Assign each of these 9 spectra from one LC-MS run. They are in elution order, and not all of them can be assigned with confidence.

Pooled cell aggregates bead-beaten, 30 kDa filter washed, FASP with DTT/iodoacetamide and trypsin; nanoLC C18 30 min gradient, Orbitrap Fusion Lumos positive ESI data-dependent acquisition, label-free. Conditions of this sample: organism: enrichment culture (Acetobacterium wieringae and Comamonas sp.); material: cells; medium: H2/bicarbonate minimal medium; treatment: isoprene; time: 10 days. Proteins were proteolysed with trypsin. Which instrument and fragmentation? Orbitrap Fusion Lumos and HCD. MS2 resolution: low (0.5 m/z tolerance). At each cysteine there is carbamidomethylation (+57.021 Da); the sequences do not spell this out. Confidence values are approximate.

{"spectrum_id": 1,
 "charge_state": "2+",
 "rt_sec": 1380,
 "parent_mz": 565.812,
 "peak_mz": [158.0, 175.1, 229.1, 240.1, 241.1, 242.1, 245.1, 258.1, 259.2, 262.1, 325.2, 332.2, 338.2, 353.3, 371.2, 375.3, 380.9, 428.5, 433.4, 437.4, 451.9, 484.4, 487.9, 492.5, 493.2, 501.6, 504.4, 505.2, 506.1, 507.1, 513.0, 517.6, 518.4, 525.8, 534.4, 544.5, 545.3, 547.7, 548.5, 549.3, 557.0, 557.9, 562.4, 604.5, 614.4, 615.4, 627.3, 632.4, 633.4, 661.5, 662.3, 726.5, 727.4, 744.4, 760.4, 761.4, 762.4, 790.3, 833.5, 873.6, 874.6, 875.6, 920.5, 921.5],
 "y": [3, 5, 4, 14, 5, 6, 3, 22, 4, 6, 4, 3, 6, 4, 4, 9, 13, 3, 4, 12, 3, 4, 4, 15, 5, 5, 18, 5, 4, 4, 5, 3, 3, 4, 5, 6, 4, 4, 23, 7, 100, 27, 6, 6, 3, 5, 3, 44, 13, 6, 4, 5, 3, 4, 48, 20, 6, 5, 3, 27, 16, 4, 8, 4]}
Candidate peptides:
  EQIKQEISR (0.99)
Modified residues: none
Backbone bonds with an ion: 7 of 8
Precursor neutral mass: 1129.609 Da
Residues whose order the peaks leave open: E1-Q2
Explained peaks: 175.1 y1+, 262.1 y2+, 375.3 y3+, 504.4 y4+, 632.4 y5+, 760.4 y6+, 380.9 y6++, 873.6 y7+, 437.4 y7++, 258.1 b2+, 371.2 b3+, 627.3 b5+, 245.1 y2-NH3+, 614.4 y5-H2O+, 615.4 y5-NH3+, 492.5 y8-H2O++, 240.1 b2-H2O+, 557.0 p-H2O++, 505.2 y4+ M+1, 633.4 y5+ M+1, 761.4 y6+ M+1, 874.6 y7+ M+1

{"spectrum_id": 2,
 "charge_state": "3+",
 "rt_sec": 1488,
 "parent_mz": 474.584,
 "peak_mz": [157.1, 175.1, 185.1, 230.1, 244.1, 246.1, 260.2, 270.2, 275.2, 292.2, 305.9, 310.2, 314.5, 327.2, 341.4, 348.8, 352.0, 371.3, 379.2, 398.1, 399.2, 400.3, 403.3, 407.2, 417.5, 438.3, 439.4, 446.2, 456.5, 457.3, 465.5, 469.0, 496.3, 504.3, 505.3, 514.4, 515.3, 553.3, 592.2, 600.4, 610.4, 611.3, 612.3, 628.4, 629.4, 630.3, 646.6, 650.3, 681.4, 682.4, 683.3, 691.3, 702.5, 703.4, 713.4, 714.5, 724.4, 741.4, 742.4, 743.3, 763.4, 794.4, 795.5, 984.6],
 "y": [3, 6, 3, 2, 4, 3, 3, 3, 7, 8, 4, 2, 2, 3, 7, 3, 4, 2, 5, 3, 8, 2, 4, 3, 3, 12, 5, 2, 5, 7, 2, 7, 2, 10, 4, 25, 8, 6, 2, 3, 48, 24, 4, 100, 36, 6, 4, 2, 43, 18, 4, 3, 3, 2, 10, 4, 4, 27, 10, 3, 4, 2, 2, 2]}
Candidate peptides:
  RIEDNLAGDYKK (0.99)
Modified residues: none
Backbone bonds with an ion: 9 of 11
Precursor neutral mass: 1420.730 Da
Residues whose order the peaks leave open: R1-I2
Explained peaks: 275.2 y2+, 438.3 y3+, 553.3 y4+, 610.4 y5+, 681.4 y6+, 341.4 y6++, 270.2 b2+, 399.2 b3+, 514.4 b4+, 628.4 b5+, 741.4 b6+, 984.6 b9+, 496.3 b4-H2O+, 713.4 a6+, 400.3 b3+ M+1, 439.4 y3+ M+1, 515.3 b4+ M+1, 629.4 b5+ M+1, 682.4 y6+ M+1, 742.4 b6+ M+1

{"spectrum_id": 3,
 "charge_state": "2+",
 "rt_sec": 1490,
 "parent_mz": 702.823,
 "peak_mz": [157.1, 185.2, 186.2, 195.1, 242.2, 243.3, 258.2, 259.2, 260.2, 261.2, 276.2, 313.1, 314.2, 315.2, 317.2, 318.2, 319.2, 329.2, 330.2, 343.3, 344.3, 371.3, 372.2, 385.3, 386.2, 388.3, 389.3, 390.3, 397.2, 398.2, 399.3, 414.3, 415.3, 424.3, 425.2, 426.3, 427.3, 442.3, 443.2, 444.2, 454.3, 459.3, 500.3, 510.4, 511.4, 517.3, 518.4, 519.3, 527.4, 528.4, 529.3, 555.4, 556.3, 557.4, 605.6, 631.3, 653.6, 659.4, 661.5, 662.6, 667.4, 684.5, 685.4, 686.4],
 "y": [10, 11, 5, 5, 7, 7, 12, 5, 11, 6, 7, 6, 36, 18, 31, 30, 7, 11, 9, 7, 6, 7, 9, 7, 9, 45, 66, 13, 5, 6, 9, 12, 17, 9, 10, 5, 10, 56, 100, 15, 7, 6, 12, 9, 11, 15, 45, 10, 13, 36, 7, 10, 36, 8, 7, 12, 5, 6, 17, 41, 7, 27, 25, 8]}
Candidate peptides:
  GHQVDLYDSNEK (0.80)
Precursor neutral mass: 1403.631 Da
Explained peaks: 276.2 y2+, 195.1 b2+, 258.2 y2-H2O+, 372.2 y3-H2O+, 459.3 y4-H2O+

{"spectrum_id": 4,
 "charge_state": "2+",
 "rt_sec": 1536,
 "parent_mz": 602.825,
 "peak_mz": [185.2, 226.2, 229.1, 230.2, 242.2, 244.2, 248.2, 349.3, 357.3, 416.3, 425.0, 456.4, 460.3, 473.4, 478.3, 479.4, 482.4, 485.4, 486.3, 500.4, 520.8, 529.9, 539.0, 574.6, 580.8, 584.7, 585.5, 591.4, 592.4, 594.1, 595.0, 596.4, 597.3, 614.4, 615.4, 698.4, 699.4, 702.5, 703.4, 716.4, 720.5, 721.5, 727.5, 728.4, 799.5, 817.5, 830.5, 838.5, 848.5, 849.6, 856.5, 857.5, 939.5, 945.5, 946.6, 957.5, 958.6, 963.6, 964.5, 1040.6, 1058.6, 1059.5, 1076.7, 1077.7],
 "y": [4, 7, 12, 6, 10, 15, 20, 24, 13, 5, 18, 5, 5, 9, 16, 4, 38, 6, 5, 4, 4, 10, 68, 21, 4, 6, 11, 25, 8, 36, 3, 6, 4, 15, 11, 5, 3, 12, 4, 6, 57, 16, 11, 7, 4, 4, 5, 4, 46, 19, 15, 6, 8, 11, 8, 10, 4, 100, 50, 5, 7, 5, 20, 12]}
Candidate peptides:
  GAIDKELETTK (0.99)
Modified residues: none
Backbone bonds with an ion: 10 of 10
Precursor neutral mass: 1203.635 Da
Residues whose order the peaks leave open: none
Explained peaks: 248.2 y2+, 349.3 y3+, 478.3 y4+, 591.4 y5+, 720.5 y6+, 848.5 y7+, 425.0 y7++, 963.6 y8+, 482.4 y8++, 1076.7 y9+, 539.0 y9++, 574.6 y10++, 242.2 b3+, 357.3 b4+, 485.4 b5+, 614.4 b6+, 727.5 b7+, 856.5 b8+, 957.5 b9+, 1058.6 b10+, 460.3 y4-H2O+, 702.5 y6-H2O+, 830.5 y7-H2O+, 945.5 y8-H2O+, 473.4 y8-H2O++, 596.4 b6-H2O+, 838.5 b8-H2O+, 939.5 b9-H2O+, 1040.6 b10-H2O+, 529.9 b10++ or y9-H2O++, 594.1 p-H2O++, 479.4 y4+ M+1, 592.4 y5+ M+1, 721.5 y6+ M+1, 849.6 y7+ M+1, 857.5 b8+ M+1, 958.6 b9+ M+1, 964.5 y8+ M+1, 1059.5 b10+ M+1, 1077.7 y9+ M+1

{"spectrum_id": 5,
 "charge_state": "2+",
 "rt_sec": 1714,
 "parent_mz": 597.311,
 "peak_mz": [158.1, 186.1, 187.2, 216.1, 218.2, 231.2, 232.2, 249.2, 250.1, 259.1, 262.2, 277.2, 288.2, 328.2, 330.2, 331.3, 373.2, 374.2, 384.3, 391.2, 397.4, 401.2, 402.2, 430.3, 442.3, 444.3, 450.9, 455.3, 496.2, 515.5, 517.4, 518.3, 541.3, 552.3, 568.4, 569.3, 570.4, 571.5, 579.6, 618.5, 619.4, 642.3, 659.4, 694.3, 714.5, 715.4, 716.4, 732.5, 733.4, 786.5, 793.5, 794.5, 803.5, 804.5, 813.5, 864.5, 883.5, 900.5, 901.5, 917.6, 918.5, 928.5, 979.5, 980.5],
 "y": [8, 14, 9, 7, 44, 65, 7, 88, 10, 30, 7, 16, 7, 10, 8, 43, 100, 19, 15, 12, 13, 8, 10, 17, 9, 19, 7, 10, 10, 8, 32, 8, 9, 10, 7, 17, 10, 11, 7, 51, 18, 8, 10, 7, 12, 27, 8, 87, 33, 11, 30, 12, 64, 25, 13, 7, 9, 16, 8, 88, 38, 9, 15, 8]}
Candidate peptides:
  EFNANTSVIAK (0.99)
Modified residues: none
Backbone bonds with an ion: 8 of 10
Precursor neutral mass: 1192.607 Da
Residues whose order the peaks leave open: E1-F2, A10-K11
Explained peaks: 218.2 y2+, 331.3 y3+, 430.3 y4+, 517.4 y5+, 618.5 y6+, 732.5 y7+, 803.5 y8+, 402.2 y8++, 917.6 y9+, 277.2 b2+, 391.2 b3+, 714.5 y7-H2O+, 715.4 y7-NH3+, 900.5 y9-NH3+, 373.2 b3-H2O+, 444.3 b4-H2O+, 659.4 b6-H2O+, 249.2 a2+, 259.1 b2-H2O+ or y5++, 518.3 y5+ M+1, 619.4 y6+ M+1, 716.4 y7-NH3+ M+1, 733.4 y7+ M+1, 804.5 y8+ M+1, 901.5 y9-NH3+ M+1, 918.5 y9+ M+1

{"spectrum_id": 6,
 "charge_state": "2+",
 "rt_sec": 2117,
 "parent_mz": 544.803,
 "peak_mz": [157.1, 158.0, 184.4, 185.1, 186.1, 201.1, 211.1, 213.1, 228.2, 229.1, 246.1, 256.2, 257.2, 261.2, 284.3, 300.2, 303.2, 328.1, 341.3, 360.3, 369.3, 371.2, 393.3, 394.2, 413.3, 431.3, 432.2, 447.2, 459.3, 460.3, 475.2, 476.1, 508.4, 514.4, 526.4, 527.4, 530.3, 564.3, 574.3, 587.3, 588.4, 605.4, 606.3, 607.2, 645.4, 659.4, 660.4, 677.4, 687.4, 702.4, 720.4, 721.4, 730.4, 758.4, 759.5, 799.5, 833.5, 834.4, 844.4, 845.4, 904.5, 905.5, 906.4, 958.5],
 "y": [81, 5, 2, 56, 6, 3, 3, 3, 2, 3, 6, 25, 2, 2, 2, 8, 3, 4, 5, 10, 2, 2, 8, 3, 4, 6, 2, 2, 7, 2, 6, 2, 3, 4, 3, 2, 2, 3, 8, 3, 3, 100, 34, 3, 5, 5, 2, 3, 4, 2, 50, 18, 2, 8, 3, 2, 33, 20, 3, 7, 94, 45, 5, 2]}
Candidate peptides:
  ALAIDPDFVK (0.99)
Modified residues: none
Backbone bonds with an ion: 7 of 9
Precursor neutral mass: 1087.591 Da
Residues whose order the peaks leave open: A1-L2, V9-K10
Explained peaks: 246.1 y2+, 393.3 y3+, 508.4 y4+, 605.4 y5+, 303.2 y5++, 720.4 y6+, 833.5 y7+, 904.5 y8+, 185.1 b2+, 256.2 b3+, 369.3 b4+, 229.1 y2-NH3+, 587.3 y5-H2O+, 702.4 y6-H2O+, 157.1 a2+, 341.3 a4+, 394.2 y3+ M+1, 606.3 y5+ M+1, 721.4 y6+ M+1, 834.4 y7+ M+1, 905.5 y8+ M+1

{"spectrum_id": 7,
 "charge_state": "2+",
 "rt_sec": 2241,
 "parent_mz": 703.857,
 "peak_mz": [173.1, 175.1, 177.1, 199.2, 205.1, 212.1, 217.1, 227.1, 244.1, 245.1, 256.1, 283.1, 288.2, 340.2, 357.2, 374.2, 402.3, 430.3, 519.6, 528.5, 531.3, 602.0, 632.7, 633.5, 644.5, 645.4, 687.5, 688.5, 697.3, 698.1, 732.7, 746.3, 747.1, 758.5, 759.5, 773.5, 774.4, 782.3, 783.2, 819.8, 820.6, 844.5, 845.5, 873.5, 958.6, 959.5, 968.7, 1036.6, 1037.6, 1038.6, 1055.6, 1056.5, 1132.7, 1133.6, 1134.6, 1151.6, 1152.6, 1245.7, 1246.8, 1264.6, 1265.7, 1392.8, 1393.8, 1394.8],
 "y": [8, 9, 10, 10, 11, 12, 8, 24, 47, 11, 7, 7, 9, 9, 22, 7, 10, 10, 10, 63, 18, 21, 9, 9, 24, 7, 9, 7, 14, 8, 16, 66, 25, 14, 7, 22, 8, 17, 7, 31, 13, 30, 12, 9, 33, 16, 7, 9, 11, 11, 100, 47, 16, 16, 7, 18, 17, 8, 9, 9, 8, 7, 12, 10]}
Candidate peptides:
  GFFPNAELENLR (0.99)
Modified residues: none
Backbone bonds with an ion: 10 of 11
Precursor neutral mass: 1405.699 Da
Residues whose order the peaks leave open: G1-F2
Explained peaks: 175.1 y1+, 288.2 y2+, 402.3 y3+, 531.3 y4+, 644.5 y5+, 773.5 y6+, 844.5 y7+, 958.6 y8+, 1055.6 y9+, 528.5 y9++, 602.0 y10++, 205.1 b2+, 1037.6 y9-H2O+, 1038.6 y9-NH3+, 177.1 a2+, 645.4 y5+ M+1, 774.4 y6+ M+1, 845.5 y7+ M+1, 959.5 y8+ M+1, 1056.5 y9+ M+1

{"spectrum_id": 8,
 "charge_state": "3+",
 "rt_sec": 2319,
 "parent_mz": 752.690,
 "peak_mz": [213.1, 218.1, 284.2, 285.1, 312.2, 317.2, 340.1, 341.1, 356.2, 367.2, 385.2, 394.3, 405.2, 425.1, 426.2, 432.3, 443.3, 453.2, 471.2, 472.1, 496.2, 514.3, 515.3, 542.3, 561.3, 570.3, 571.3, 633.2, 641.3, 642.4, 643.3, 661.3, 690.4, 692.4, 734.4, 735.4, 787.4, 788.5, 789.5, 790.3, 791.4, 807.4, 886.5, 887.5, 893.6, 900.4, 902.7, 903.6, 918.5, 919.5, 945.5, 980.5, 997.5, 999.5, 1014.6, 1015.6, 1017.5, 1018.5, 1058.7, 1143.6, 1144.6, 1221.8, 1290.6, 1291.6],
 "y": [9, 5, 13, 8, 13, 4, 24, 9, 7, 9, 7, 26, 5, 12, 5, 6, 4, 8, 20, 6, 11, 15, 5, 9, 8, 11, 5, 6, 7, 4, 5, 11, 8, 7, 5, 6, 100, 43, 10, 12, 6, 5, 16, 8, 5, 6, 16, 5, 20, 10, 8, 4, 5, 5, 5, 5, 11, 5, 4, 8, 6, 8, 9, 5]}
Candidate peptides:
  [-17.0265]-QEVLPDATEFEQVPEEDVAK (0.99)
Modified residues: cyclisation to pyroglutamate on the N-terminus
Backbone bonds with an ion: 12 of 19
Precursor neutral mass: 2255.048 Da
Residues whose order the peaks leave open: Q1-V3, P5-E9, A19-K20
Explained peaks: 218.1 y2+, 317.2 y3+, 432.3 y4+, 561.3 y5+, 690.4 y6+, 787.4 y7+, 394.3 y7++, 886.5 y8+, 1014.6 y9+, 1143.6 y10+, 1290.6 y11+, 902.7 y16++, 340.1 b3+, 453.2 b4+, 735.4 b13++, 997.5 y9-NH3+, 893.6 y16-H2O++, 999.5 y18-H2O++, 213.1 a2+, 312.2 a3+, 788.5 y7+ M+1, 887.5 y8+ M+1, 1144.6 y10+ M+1, 1291.6 y11+ M+1

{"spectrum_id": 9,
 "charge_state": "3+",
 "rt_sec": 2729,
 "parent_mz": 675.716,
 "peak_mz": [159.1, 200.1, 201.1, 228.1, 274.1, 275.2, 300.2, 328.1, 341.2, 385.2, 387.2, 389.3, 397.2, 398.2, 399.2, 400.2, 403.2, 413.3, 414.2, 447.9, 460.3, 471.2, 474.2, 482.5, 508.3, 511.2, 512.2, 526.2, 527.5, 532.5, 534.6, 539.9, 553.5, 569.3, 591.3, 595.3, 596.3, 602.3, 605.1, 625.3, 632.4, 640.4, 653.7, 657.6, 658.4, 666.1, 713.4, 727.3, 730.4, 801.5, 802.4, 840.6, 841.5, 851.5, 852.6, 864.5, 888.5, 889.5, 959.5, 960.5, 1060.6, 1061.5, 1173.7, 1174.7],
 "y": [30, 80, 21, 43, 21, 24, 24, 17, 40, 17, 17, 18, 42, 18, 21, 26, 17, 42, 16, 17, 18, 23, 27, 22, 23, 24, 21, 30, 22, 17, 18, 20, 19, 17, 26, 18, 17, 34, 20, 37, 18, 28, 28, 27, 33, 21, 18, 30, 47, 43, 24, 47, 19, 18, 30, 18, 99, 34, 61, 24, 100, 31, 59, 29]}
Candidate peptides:
  NILIDALVLTASAQQAEVR (0.99)
Modified residues: none
Backbone bonds with an ion: 12 of 18
Precursor neutral mass: 2024.126 Da
Residues whose order the peaks leave open: N1-I2, I4-A6, L7-V8, Q15-A16, V18-R19
Explained peaks: 274.1 y2+, 403.2 y3+, 602.3 y5+, 730.4 y6+, 801.5 y7+, 888.5 y8+, 959.5 y9+, 1060.6 y10+, 1173.7 y11+, 228.1 b2+, 341.2 b3+, 640.4 b6+, 852.6 b8+, 385.2 y3-H2O+, 713.4 y6-NH3+, 200.1 a2+, 474.2 y4+ or b9-H2O++, 569.3 b5+ or b11++, 802.4 y7+ M+1, 889.5 y8+ M+1, 960.5 y9+ M+1, 1061.5 y10+ M+1, 1174.7 y11+ M+1